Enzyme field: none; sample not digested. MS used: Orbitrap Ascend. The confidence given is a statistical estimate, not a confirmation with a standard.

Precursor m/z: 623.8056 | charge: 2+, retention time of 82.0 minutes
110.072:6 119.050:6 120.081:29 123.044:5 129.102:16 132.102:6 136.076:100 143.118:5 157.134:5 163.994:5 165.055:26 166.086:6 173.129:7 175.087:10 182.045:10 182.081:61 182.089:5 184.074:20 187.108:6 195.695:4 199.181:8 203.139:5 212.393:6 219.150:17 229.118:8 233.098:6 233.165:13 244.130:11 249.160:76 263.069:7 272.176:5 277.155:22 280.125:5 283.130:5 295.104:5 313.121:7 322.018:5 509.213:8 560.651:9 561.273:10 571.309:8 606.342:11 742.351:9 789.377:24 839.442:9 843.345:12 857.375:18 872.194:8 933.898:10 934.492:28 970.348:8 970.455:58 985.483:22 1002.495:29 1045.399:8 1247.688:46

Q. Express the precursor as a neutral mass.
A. 1245.597 Da, found by subtracting 1.00728 from the m/z and multiplying the difference by 2.

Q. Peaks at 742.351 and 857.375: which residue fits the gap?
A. Observed difference: 115.024. Matching residue: aspartate (D). Residue mass: 115.027.

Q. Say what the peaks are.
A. 182.081 [y1 +Y], 313.121 [y2 +M], 742.351 [y6], 857.375 [y7 +D], 970.455 [y8 +L], 277.155 [b2 +YL], 934.492 [b8], 249.160 [a2], 187.108 [int(VS)], 229.118 [int(LD)], 244.130 [int(DK)], 136.076 [Y immonium]

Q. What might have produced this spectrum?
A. YLLDKDVSMY - 99%

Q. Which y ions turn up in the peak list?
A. y1, y2, y6, y7 and y8.

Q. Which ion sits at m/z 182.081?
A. The peak at m/z 182.081 is y1: the last residue (Y), charge 1+.

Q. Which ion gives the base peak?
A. The ion at m/z 136.076 is Y immonium, corresponding to the immonium ion of tyrosine.